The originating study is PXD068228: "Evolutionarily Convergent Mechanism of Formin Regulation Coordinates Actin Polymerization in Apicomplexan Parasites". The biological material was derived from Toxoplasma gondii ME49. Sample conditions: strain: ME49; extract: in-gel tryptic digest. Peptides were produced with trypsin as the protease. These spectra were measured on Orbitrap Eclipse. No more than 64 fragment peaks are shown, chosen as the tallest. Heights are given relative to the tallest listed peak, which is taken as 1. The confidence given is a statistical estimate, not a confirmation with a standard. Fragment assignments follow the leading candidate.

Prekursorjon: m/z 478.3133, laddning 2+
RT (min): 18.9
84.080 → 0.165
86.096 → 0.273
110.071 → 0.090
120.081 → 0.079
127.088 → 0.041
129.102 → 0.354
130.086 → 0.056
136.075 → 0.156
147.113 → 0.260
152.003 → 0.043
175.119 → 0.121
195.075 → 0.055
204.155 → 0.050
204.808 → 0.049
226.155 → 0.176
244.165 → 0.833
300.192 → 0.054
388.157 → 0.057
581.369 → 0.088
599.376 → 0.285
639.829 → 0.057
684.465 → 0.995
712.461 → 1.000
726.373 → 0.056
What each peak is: y1 +K at 147.113, y2 +P at 244.165, b2 +EK[Trimethyl] at 300.192, b5 +VVT at 599.376, b6 +I at 712.461, y1-H2O at 129.102, y1-NH3 at 130.086, y2-H2O at 226.155, b5-H2O at 581.369, a6 at 684.465, K-NH3 immonium at 84.080, L/I immonium at 86.096
Plausible peptides:
* EK[Trimethyl]VVTIPK | 90%
Molecular formula: C45H82N10O12; Mass error: +0.7 ppm; Matched intensity: 84%; Cleavages seen: 4 of 7; Species: Toxoplasma gondii; Measured neutral mass: 954.612 Da; Residues the ladder does not order: E1-K2, V3-T5